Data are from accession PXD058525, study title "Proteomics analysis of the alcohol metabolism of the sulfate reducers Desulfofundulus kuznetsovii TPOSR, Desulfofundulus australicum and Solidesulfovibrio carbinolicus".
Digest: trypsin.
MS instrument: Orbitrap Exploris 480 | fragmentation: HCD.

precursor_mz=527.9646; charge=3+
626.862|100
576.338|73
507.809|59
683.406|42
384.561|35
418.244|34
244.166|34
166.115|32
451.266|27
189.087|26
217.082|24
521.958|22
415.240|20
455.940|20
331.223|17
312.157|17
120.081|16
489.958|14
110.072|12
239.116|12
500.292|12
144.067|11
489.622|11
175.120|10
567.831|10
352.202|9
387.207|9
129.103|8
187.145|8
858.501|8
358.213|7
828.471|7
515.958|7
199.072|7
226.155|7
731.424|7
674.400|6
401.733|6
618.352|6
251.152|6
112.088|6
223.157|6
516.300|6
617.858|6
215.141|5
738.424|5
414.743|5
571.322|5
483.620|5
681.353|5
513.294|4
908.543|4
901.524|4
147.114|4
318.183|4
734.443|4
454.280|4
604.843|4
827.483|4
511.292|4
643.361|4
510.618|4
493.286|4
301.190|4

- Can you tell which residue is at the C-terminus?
  Arginine, written R.

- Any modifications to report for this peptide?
  Yep: deamidation on N12.

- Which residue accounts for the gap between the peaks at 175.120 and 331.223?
  Gap of 156.103 observed, consistent with residue mass 156.101 for arginine (R).

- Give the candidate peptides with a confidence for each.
  1. DTLTHLVAATIN[Deamidated]RR | 0.99

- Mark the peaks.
  110.072 imm H, 112.088 imm R-NH3, 166.115 y2++, 175.120 y1, 187.145 int(TL-CO), 189.087 a2, 199.072 b2-H2O, 215.141 int(TL), 217.082 b2, 223.157 int(HL-CO), 239.116 int(TH), 251.152 int(HL), 312.157 b3-H2O, 331.223 y2, 352.202 int(LTH), 401.733 y7++, 418.244 y11+++, 451.266 y8++, 455.940 y12+++, 489.622 y13+++, 489.958 y13+++ 13C, 507.809 y9++, 521.958 p-H2O+++, 567.831 y10-NH3++, 576.338 y10++, 617.858 y11-H2O++, 618.352 y11-NH3++, 626.862 y11++, 643.361 y5-NH3, 674.400 y12-H2O++, 681.353 b6, 683.406 y12++, 731.424 y6, 901.524 y8